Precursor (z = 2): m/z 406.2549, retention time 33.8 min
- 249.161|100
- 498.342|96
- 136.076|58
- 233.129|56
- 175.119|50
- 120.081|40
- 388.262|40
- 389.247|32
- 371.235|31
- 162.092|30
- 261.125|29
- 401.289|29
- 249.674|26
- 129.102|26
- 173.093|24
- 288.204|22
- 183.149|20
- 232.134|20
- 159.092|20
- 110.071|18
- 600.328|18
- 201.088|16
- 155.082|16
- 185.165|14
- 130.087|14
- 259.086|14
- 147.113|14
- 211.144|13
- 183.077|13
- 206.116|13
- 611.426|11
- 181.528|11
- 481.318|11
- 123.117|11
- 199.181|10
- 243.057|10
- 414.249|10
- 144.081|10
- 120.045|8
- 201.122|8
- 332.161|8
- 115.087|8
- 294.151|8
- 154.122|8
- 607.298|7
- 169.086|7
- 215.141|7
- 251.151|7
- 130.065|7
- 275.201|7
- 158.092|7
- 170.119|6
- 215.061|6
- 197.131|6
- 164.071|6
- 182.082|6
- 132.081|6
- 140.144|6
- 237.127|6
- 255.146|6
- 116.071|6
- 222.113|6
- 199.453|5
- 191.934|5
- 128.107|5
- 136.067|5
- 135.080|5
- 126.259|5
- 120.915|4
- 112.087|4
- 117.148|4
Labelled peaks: immonium R-NH3 = 112.087, y1-NH3 = 158.092, a2 = 173.093, y1 = 175.119, b2-H2O = 183.077, b2 = 201.088, y4(2+) = 249.674, y2 = 288.204, y3 = 401.289, y4-NH3 = 481.318, y4 = 498.342, y5 = 611.426
Possible sequences:
  EALPLLR 99%
Calculated mass: 810.4963 Da
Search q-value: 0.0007
Observed mass: 810.495 Da

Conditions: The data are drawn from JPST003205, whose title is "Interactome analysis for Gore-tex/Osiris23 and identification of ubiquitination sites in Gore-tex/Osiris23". Sample from Drosophila melanogaster. Sample conditions: strain: Schneider 2 (S2) cells; material: cultured cells; medium: Sf-900II serum-free medium. The peptides result from digestion with trypsin.